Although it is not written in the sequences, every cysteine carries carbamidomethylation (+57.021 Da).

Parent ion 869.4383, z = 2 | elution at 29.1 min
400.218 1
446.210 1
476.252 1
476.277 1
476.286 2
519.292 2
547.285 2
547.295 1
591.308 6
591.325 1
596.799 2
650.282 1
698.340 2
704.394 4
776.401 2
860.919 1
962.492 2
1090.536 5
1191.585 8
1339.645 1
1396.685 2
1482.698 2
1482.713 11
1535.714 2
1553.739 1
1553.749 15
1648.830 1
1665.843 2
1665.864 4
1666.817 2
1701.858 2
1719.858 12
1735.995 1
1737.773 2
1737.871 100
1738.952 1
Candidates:
1) ALASGFTQEELDSNKK | near certain
Calculated mass: 1736.8581 Da; Precursor error: +2.3 ppm; Explained intensity: 81%; Backbone bonds with an ion: 11 of 15; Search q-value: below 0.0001
Identified fragments: 400.22 b5; 476.29 y4; 519.29 a6; 547.29 b6; 591.31 y5; 698.34 y12^2+; 704.39 y6; 776.40 b8; 860.92 prec-NH3^2+; 962.49 y8; 1090.54 y9; 1191.59 y10; 1482.71 y13; 1535.71 y14-H2O; 1553.75 y14; 1648.83 y15-H2O; 1666.82 y15; 1737.87 prec

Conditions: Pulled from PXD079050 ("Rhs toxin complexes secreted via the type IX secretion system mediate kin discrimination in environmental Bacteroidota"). The sample was obtained from Chryseobacterium nematophagum. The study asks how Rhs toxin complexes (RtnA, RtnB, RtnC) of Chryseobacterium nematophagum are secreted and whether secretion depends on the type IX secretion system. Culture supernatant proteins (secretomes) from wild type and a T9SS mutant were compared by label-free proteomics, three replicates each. Conditions of this sample: material: culture supernatant (secreted proteins); time: overnight culture; extract: TCA precipitation. The protease here was trypsin. Recorded on timsTOF HT.